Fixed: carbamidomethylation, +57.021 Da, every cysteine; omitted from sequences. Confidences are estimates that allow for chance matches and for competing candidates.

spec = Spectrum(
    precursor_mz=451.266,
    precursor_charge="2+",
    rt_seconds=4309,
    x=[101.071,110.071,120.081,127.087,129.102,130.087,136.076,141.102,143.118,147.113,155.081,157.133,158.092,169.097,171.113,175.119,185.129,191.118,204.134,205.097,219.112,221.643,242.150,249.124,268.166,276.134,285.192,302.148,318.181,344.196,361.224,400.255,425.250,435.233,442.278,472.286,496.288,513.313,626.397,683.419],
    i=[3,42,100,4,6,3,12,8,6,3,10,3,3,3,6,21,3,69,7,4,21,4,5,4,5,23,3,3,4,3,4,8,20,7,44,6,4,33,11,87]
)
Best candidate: AFGLAPGLR
Probability: 99%
PTMs: none; Calculated mass: 900.5181 Da; Explained intensity: 81%; Bonds covered: 5 of 8; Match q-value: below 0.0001; From protein: Uncharacterized protein (Rmet_0454, Q1LR86); Location: 68-76; Organism: Cupriavidus metallidurans; Observed mass: 900.517 Da
Assignments: 120.08 Imm-F; 127.09 internal PG-CO; 141.10 internal AP-CO; 143.12 internal GL-CO; 155.08 internal PG; 157.13 internal LA-CO; 158.09 y1-NH3; 169.10 internal AP; 171.11 internal GL; 175.12 y1; 185.13 internal LA; 191.12 a2; 205.10 internal FG; 219.11 b2; 221.64 y4++; 242.15 internal GLA; 268.17 internal PGL; 276.13 b3; 318.18 internal FGL; 425.25 y4-NH3; 442.28 y4; 496.29 y5-NH3; 513.31 y5; 626.40 y6; 683.42 y7

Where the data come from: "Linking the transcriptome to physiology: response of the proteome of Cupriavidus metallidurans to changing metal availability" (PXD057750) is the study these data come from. Origin (species): Cupriavidus metallidurans CH34. Sample conditions: medium: Tris-buffered mineral salt medium with sodium gluconate. The proteins underwent trypsin digestion. MS instrument: Orbitrap Exploris 480 | fragmentation: HCD.